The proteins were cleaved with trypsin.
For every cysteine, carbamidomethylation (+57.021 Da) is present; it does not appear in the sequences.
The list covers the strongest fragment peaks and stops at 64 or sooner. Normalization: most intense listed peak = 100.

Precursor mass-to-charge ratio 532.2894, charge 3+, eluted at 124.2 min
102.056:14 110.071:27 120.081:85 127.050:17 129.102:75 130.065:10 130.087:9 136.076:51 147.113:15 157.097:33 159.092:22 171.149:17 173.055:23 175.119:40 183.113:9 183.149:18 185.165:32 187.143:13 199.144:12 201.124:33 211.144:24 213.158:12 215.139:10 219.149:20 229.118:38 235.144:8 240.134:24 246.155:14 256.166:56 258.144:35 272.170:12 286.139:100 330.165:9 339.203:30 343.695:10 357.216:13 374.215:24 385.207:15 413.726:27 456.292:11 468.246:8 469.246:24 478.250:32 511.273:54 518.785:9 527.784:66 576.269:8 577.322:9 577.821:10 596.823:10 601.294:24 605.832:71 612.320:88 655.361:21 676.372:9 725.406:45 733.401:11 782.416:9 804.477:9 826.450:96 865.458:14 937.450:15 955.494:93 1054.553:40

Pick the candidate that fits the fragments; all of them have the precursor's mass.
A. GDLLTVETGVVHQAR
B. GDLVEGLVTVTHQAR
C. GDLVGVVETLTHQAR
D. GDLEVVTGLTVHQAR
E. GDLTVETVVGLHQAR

C

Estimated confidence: 0.99
What each peak is:
| m/z | ion |
|---|---|
| 102.06 | immonium E |
| 110.07 | immonium H |
| 129.10 | internal-VG-CO |
| 157.10 | internal-VG |
| 171.15 | internal-VV-CO |
| 173.06 | b2 |
| 175.12 | y1 |
| 185.17 | internal-LV-CO |
| 187.14 | internal-TL-CO |
| 199.14 | internal-VV |
| 201.12 | internal-DL-CO |
| 213.16 | internal-LV |
| 215.14 | internal-TL |
| 229.12 | internal-DL |
| 246.16 | y2 |
| 256.17 | internal-VGV |
| 258.14 | a3 |
| 286.14 | b3 |
| 330.17 | internal-VET |
| 374.22 | y3 |
| 385.21 | b4 |
| 413.73 | y7++ |
| 469.25 | y8-H2O++ |
| 478.25 | y8++ |
| 511.27 | y4 |
| 518.79 | y9-H2O++ |
| 527.78 | y9++ |
| 577.32 | y10++ |
| 577.82 | y10++ M+1 |
| 596.82 | y11-H2O++ |
| 605.83 | y11++ |
| 612.32 | y5 |
| 655.36 | y12++ |
| 725.41 | y6 |
| 826.45 | y7 |
| 955.49 | y8 |
| 1054.55 | y9 |